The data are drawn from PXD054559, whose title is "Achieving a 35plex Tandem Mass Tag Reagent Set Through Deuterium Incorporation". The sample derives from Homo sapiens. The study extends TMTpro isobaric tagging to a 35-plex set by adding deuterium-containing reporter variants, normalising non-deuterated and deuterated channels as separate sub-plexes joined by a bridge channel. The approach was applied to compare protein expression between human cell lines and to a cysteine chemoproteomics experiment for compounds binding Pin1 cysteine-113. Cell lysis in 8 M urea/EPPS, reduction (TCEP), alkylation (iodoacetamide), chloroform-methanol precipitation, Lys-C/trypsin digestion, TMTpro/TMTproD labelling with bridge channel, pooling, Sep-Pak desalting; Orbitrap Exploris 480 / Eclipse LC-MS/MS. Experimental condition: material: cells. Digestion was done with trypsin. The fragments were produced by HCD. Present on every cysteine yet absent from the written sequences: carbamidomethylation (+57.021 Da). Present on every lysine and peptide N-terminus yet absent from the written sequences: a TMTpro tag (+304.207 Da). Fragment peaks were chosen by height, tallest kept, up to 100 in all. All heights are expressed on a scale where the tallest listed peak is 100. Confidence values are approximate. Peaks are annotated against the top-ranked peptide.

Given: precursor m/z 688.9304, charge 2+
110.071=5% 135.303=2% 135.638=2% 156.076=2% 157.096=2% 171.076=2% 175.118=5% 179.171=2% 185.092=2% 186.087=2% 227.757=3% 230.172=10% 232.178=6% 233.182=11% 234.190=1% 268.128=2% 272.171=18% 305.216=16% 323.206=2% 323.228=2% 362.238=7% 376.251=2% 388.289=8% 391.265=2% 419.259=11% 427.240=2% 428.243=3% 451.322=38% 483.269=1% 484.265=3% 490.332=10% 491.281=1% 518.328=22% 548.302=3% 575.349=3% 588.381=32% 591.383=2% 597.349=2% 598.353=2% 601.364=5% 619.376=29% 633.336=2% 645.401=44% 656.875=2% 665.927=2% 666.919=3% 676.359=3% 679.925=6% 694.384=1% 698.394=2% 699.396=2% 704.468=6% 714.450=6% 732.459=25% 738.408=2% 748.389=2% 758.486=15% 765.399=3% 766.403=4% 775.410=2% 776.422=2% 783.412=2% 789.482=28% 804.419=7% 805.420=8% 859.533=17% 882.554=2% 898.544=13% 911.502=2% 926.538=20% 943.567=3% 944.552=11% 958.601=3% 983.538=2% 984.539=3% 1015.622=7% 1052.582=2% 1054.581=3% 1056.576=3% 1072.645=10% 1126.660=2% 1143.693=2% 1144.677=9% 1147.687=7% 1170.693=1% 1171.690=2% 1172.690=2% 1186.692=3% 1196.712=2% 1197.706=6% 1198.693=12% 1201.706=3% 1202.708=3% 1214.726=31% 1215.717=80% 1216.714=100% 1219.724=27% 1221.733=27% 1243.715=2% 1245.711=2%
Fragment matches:
* 110.071 = Imm-H
* 305.216 = whole tag
* 362.238 = b1
* 391.265 = a2
* 419.259 = b2
* 451.322 = y1
* 490.332 = a3
* 518.328 = b3
* 588.381 = y2
* 591.383 = a4
* 601.364 = b4-H2O
* 619.376 = b4
* 645.401 = y3
* 679.925 = prec-H2O^2+
* 704.468 = a5
* 714.450 = b5-H2O
* 732.459 = b5
* 758.486 = y4
* 789.482 = b6
* 859.533 = y5
* 898.544 = a7
* 926.538 = b7
* 958.601 = y6
* 1015.622 = y7
Potential peptides:
1) GGVTLGHK	high, 99%
Formula: C49[13C]14H107N13[15N]4O16
Matched intensity: 42%
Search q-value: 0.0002
Protein match: Sorbitol dehydrogenase (SORD, Q00796)
Protein positions: 168-175
Taxon: Homo sapiens
Measured neutral mass: 1375.846 Da
Order not shown by the fragments: none